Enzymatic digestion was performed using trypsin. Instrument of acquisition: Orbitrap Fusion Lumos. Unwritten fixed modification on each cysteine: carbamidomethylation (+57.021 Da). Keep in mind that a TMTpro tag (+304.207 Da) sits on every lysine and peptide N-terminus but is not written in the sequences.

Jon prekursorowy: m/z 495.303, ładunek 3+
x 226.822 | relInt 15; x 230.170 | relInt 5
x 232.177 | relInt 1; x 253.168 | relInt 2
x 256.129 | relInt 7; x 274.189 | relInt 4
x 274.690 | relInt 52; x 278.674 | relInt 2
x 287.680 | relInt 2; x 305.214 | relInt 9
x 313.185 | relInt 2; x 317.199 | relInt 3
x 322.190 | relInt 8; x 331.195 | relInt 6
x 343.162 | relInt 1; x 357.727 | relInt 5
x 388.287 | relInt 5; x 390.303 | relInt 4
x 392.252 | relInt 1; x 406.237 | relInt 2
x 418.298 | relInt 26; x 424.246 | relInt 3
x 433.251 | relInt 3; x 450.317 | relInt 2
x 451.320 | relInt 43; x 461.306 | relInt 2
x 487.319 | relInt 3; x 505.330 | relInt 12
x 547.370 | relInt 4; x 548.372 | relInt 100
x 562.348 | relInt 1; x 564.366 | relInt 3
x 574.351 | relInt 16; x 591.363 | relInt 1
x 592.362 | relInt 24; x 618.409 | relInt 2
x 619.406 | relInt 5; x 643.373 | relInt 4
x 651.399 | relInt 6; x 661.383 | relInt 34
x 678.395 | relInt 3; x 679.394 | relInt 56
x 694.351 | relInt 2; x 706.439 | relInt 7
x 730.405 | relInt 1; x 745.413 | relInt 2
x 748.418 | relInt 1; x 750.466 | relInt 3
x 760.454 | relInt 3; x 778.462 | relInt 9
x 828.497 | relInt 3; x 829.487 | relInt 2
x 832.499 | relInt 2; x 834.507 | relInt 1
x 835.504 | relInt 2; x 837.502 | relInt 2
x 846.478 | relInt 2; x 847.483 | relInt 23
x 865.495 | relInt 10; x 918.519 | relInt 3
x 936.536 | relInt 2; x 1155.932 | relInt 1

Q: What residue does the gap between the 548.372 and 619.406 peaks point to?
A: The observed gap, 71.034, agrees with the residue mass of alanine (A), 71.037.

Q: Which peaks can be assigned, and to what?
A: {"451.320": "y1 +K", "548.372": "y2 +P", "274.690": "y2²⁺", "619.406": "y3 +A", "706.439": "y4 +S", "418.298": "b1 +I", "505.330": "b2 +S", "592.362": "b3 +S", "679.394": "b4 +S", "778.462": "b5 +V", "865.495": "b6 +S", "936.536": "b7 +A", "487.319": "b2-H2O", "574.351": "b3-H2O", "661.383": "b4-H2O", "760.454": "b5-H2O", "847.483": "b6-H2O", "918.519": "b7-H2O", "390.303": "a1", "564.366": "a3", "651.399": "a4", "750.466": "a5", "837.502": "a6", "256.129": "internal-SAP", "305.214": "cleaved tag"}

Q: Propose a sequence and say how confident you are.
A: ISSSVSAPK (confidence 99%)